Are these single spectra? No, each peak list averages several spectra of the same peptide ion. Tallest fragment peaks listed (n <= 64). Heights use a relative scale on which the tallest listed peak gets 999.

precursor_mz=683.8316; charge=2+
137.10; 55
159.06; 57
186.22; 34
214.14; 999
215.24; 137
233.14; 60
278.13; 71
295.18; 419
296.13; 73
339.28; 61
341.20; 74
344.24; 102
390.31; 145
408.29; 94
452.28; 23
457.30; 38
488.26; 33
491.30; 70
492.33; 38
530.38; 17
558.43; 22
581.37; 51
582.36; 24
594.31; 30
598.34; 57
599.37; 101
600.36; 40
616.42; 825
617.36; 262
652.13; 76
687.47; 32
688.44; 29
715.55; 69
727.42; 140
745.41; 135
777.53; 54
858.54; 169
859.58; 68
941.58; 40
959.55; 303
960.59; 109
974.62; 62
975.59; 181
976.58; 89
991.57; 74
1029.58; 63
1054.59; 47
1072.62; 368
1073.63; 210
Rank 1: FM[Oxidation]LTLEPENEK (99%)
Mods: oxidation on M2
Residues the ladder does not order: F1-M2, P7-E8, N9-K11
Ions assigned: 278.13 (b2-NH3), 295.18 (b2), 390.31 (y3), 408.29 (b3), 491.30 (b4-H2O), 598.34 (y5-H2O), 599.37 (y5-NH3), 600.36 (y5-NH3 iso1), 616.42 (y5), 617.36 (y5 iso1), 727.42 (y6-H2O), 745.41 (y6), 858.54 (y7), 859.58 (y7 iso1), 941.58 (y8-H2O), 959.55 (y8), 960.59 (y8 iso1), 1054.59 (y9-H2O), 1072.62 (y9), 1073.63 (y9 iso1)

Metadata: Sample from Zea mays. For these spectra the fragmentation method was HCD. MS2 resolution: low (0.5 m/z tolerance).